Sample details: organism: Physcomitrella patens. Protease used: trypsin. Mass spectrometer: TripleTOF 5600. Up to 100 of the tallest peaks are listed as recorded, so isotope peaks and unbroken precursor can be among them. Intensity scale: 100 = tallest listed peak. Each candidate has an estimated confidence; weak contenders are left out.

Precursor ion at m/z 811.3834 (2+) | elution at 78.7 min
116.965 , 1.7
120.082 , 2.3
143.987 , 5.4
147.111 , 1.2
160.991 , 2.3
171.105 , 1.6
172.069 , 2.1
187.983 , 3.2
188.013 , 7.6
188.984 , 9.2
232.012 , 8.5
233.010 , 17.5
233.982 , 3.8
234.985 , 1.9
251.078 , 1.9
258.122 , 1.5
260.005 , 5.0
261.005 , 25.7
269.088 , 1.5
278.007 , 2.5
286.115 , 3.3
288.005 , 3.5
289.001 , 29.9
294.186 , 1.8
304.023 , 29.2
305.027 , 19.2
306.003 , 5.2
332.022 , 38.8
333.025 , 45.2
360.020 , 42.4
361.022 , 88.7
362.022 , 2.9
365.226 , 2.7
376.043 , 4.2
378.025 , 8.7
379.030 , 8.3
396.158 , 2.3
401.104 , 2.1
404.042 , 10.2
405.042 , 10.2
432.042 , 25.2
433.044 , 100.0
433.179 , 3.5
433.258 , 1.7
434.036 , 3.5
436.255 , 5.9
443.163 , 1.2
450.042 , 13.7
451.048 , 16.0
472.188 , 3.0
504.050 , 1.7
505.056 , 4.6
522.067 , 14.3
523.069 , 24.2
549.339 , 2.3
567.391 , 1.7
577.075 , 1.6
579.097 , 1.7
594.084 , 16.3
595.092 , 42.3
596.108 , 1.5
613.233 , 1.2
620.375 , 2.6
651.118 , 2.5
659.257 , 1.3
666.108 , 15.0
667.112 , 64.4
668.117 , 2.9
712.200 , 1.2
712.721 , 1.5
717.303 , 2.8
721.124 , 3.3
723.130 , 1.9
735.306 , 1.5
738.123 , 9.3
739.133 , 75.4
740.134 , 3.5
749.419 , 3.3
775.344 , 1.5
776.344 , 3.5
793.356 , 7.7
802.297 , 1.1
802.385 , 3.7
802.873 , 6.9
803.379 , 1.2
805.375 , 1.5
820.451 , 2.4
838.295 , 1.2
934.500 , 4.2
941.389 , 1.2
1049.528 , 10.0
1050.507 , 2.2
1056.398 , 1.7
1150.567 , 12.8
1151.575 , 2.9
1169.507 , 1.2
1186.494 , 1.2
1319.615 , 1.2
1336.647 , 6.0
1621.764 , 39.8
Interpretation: NGNWTDNAEALAAFK
ID confidence: 90%
Also possible: n/a
Mods: none; Monoisotopic mass: 1620.7532 Da; Precursor mass error: -0.6 ppm; Explained intensity: 12%; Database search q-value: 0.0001; Order taken from the database: N1-G2
Fragment assignments: immonium F (120.082), y1 (147.111), b2 (172.069), a3 (258.122), b3-17 (269.088), b3 (286.115), y2 (294.186), y4 (436.255), b4 (472.188), y5 (549.339), y6 (620.375), y7 (749.419), b7 (802.297), p-18^2 (802.385), p-17^2 (802.873), p-17^2 13C (803.379), y8 (820.451), y9 (934.500), y10 (1049.528), b10-17 (1056.398), y11 (1150.567), y11 13C (1151.575), b11-17 (1169.507), b11 (1186.494), y12-17 (1319.615), y12 (1336.647), p (1621.764)